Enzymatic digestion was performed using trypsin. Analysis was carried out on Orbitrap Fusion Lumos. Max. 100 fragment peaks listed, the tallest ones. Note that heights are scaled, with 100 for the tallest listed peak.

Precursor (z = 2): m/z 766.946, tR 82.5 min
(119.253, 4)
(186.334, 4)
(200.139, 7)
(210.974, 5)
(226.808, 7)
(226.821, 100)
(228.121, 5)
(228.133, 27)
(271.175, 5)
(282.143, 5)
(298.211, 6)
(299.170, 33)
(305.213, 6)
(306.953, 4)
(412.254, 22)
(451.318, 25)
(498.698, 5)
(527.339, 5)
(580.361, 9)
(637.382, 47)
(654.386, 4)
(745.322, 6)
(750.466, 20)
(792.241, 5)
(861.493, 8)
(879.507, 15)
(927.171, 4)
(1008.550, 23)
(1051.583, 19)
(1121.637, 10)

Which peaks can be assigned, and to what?
451.318 (y1), 580.361 (y2), 637.382 (y3), 750.466 (y4), 879.507 (y5), 1008.550 (y6), 1121.637 (y7), 228.133 (b2), 299.170 (b3), 412.254 (b4), 654.386 (b6), 861.493 (y5-H2O), 282.143 (b3-NH3), 200.139 (a2), 271.175 (a3), 298.211 (internal LAL), 305.213 (cleaved tag)

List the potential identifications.
#1 NLALLEELGEK(tmtpro) | 99%

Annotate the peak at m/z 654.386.
m/z 654.386 corresponds to b6, i.e. the first 6 residues (NLALLE), charge 1+.

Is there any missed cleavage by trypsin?
Zero.